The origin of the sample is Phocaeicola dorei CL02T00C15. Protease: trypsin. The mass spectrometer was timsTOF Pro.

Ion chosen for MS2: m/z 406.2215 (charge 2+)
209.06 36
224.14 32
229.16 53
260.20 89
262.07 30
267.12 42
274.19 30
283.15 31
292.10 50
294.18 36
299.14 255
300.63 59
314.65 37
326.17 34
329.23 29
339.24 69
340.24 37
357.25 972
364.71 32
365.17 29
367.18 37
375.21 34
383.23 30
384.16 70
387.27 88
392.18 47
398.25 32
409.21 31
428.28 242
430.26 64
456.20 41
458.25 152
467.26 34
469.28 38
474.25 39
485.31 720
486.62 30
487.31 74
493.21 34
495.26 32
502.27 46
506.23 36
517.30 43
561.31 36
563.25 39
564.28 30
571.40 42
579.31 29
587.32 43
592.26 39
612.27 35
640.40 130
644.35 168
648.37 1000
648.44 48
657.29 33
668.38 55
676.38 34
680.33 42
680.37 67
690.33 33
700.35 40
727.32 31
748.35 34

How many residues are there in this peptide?
7 residues.

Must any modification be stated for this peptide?
No reportable modification.

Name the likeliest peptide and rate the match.
YYGAPLK
Confidence: very strong

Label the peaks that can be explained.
{"260.20": "y_2 +LK", "357.25": "y_3 +P", "428.28": "y_4 +A", "485.31": "y_5 +G", "648.37": "y_6 +Y", "384.16": "b_3 +YYG", "299.14": "a_2"}

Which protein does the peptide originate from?
SusD/RagB family nutrient-binding outer membrane lipoprotein (E1J06_18920, A0A4R4HEP0), residues 340 to 346.

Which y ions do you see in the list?
y2, y3, y4, y5 and y6.

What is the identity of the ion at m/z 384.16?
The peak at m/z 384.16 is b_3: the first 3 residues (YYG), charge 1+.